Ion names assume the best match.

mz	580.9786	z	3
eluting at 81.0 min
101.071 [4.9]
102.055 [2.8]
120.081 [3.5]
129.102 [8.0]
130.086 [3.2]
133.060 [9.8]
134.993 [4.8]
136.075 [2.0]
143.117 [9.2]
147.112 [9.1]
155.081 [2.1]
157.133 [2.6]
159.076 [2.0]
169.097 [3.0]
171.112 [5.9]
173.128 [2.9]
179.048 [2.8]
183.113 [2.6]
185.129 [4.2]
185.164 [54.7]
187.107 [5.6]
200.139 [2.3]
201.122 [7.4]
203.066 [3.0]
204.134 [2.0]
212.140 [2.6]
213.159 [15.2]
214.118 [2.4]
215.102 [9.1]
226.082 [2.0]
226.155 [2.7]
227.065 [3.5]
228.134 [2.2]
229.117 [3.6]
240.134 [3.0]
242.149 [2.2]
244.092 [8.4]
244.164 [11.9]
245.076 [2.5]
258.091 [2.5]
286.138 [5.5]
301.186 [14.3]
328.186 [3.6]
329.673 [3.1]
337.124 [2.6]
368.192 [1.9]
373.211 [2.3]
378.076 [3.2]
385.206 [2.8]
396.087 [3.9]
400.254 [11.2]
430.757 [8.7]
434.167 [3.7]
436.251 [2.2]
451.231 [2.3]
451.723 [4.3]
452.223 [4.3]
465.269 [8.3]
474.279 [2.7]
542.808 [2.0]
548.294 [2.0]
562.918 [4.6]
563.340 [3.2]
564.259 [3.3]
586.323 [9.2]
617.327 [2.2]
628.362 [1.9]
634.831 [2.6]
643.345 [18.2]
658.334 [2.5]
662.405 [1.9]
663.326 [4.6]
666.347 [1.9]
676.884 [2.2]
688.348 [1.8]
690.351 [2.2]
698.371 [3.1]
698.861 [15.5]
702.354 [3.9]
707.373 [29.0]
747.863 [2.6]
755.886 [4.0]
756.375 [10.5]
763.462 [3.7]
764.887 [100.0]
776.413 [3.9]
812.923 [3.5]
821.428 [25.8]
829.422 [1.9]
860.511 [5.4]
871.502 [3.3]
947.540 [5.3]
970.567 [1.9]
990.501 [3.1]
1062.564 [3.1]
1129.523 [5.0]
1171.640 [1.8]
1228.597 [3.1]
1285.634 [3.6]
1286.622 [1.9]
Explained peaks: imm(Q) (101.071), imm(E) (102.055), y1-H2O (129.102), y1-NH3 (130.086), y1 (147.112), internal GP (155.081), internal VS-H2O (169.097), a2 (185.164), internal VS (187.107), internal LD-CO (201.122), b2 (213.159), internal NV (214.118), y2-H2O (226.155), internal LD (229.117), internal DQ (244.092), y2 (244.164), internal EVG (286.138), y3 (301.186), b3 (328.186), internal VEVG (385.206), y4 (400.254), y8(2+) (436.251), y10(2+) (542.808), y11(2+) (586.323), y6 (628.362), y12-NH3(2+) (634.831), y12(2+) (643.345), y13-H2O(2+) (698.371), y13-NH3(2+) (698.861), y13(2+) (707.373), y14-H2O(2+) (755.886), y14-NH3(2+) (756.375), y14(2+) (764.887), y15-NH3(2+) (812.923), y15(2+) (821.428), y8 (871.502), y9 (970.567), y11 (1171.640)
Candidates:
1) VLDQNSNVSRVEVGPK (0.99)
Elemental formula: C73H125N23O26
Cleavages seen: 13 of 15
Protein: Major vault protein (MVP, Q14764)
Organism: Homo sapiens
Observed mass: 1739.914 Da
Stretches of unproven order: S9-R10, V11-E12

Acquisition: Species sampled: Homo sapiens. Conditions of this sample: material: colorectal tissue, microdissected cells (FFPE); clinical group: normal mucosa. Fragmentation technique: HCD.